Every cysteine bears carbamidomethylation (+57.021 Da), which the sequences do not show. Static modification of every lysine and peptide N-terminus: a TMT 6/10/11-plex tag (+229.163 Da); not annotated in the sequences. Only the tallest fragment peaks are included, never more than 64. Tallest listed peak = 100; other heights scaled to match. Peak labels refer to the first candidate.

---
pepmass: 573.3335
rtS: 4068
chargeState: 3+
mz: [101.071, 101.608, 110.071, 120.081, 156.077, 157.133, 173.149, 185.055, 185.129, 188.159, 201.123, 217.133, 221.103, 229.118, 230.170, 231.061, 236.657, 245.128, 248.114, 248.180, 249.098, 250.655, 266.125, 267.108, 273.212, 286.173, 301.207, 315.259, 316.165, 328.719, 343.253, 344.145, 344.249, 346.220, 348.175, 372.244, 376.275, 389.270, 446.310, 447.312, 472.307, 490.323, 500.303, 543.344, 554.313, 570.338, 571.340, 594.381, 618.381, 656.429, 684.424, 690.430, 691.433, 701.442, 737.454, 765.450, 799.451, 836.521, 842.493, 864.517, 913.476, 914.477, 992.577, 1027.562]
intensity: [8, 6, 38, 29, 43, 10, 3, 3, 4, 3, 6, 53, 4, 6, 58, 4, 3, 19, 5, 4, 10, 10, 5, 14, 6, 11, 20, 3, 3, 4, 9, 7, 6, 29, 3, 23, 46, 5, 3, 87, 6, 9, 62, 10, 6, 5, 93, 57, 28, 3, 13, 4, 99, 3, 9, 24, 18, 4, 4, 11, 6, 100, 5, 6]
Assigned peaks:
376.275  y1
447.312  y2
594.381  y3
691.433  y4
346.220  y4++
301.207  b1
372.244  b2
500.303  b3
571.340  b4
684.424  b5
799.451  b6
914.477  b7
1027.562  b8
554.313  b4-NH3
273.212  a1
344.249  a2
472.307  a3
543.344  a4
656.429  a5
157.133  internal-AI-CO
185.129  internal-AI
201.123  internal-ID-CO
217.133  internal-PF-CO
229.118  internal-ID
231.061  internal-DD
245.128  internal-PF
316.165  internal-PFA
344.145  internal-IDD
101.071  imm. Q
120.081  imm. F
230.170  intact tag
Match: AAQAIDDIPFAK
Certainty: secure
Modified residues: only the fixed ones; Chemical formula: C73[13C]8H130N16[15N]2O22; Share of listed intensity explained: 75%; Cleavages seen: 11 of 11; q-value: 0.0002; Measured neutral mass: 1716.979 Da; Order taken from the database: none

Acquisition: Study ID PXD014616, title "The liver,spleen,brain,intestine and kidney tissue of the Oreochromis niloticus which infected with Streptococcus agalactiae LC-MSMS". The sample was taken from Oreochromis niloticus niloticus. Conditions of this sample: fraction: 10. The digesting enzyme was trypsin. Spectra from Q Exactive, fragmentation method HCD.